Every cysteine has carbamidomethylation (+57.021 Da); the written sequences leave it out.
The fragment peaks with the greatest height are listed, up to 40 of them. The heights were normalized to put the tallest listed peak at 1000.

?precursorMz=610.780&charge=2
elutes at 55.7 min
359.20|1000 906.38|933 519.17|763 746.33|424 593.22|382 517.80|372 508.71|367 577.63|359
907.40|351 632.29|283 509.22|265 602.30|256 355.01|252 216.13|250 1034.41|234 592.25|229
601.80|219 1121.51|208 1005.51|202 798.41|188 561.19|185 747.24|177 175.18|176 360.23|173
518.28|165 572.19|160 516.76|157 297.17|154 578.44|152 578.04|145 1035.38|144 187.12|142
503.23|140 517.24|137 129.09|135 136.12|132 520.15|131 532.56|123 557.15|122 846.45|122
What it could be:
1. VSQCNLCPSR (99%)
Monoisotopic mass: 1219.5438 Da
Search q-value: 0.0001
Protein match: SPATS2-like protein (Spats2l, Q91WJ7)
Protein positions: 530-539
Protein's organism: Mus musculus
Measured neutral mass: 1219.545 Da
What each peak is:
| m/z | ion |
|---|---|
| 175.18 | y1 |
| 187.12 | b2 |
| 297.17 | b3-H2O |
| 359.20 | y3 |
| 360.23 | y3 13C |
| 508.71 | y8-H2O(2+) |
| 517.80 | y8(2+) |
| 519.17 | y4 |
| 520.15 | y4 13C |
| 561.19 | y9(2+) or a5 |
| 572.19 | b5-NH3 |
| 601.80 | precursor-H2O(2+) |
| 632.29 | y5 |
| 746.33 | y6 |
| 747.24 | y6 13C |
| 906.38 | y7 |
| 907.40 | y7 13C |
| 1034.41 | y8 |
| 1035.38 | y8 13C |
| 1121.51 | y9 |

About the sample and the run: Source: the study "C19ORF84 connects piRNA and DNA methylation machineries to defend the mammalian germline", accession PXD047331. Material from Mus musculus was analysed. Digested with trypsin. Spectra were acquired by HCD fragmentation; the instrument was Orbitrap Fusion Lumos. Fragments were measured at unit resolution, so match them within 0.5 m/z.